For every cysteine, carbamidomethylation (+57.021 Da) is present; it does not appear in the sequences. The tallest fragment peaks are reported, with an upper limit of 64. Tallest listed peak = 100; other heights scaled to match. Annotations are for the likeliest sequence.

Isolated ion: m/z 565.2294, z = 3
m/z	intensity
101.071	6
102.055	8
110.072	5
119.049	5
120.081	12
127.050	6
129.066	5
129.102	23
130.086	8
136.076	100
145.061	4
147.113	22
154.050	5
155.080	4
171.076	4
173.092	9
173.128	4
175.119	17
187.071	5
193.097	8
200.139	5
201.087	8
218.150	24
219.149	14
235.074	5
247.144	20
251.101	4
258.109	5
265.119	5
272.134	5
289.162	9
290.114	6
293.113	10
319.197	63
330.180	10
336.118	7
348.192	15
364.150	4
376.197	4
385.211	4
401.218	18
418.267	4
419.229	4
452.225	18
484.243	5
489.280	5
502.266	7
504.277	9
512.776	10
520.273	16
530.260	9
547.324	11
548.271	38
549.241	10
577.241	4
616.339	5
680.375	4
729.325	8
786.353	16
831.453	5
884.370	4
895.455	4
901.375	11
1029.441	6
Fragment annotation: 175.119 (y1 +R), 289.162 (y2 +N), 452.225 (y3 +Y), 729.325 (y5 +YN), 786.353 (y6 +G), 901.375 (y7 +D), 1029.441 (y9 +GA), 336.118 (b3 +GDY), 272.134 (y2-NH3), 549.241 (y4-NH3), 145.061 (a2), 258.109 (int(AEG)), 364.150 (int(YEA)), 102.055 (immonium E), 136.076 (immonium Y)
Call: GDYEAEGADGYNYNR (secure)
Modifications: none; Theoretical neutral mass: 1692.6652 Da; Precursor mass error: +0.7 ppm; Matched intensity: 32%; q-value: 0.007; Residues the ladder does not order: G1-Y3, E4-E6, G7-A8, Y11-N12

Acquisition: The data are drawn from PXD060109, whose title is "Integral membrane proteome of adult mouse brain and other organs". The sample is from Mus musculus. Sample details: genotype: wild type; material: intestine; extract: integral membrane fraction (carbonate-extracted); time: adult. The peptides result from digestion with trypsin.